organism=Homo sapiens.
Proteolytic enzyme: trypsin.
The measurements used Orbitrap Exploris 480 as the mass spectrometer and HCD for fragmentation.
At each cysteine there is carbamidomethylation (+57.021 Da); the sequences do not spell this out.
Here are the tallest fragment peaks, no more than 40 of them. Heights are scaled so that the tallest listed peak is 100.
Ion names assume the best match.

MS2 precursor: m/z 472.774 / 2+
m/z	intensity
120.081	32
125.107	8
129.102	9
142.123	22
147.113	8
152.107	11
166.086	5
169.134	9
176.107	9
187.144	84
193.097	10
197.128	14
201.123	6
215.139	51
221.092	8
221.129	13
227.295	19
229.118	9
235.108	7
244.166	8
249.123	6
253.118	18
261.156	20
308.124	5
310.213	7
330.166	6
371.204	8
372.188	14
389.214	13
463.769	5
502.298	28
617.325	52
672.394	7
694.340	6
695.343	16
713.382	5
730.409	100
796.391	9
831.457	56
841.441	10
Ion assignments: {"129.102": "y1-H2O", "147.113": "y1", "187.144": "a2", "197.128": "b2-H2O", "201.123": "internal LD-CO", "215.139": "b2", "229.118": "internal LD", "261.156": "y2", "310.213": "b3-H2O", "330.166": "internal TLD", "371.204": "y3-H2O", "372.188": "y3-NH3", "389.214": "y3", "463.769": "p-H2O²⁺", "502.298": "y4", "617.325": "y5", "713.382": "y6-NH3", "730.409": "y6", "831.457": "y7"}
Assignment: LTLDIQNK (very strong)
Chemical formula: C41H73N11O14
Monoisotopic mass: 943.5338 Da
Bond coverage: 7 of 7
Protein match: Apolipoprotein B-100 (APOB, P04114)
Location: 1092-1099
Stretches of unproven order: none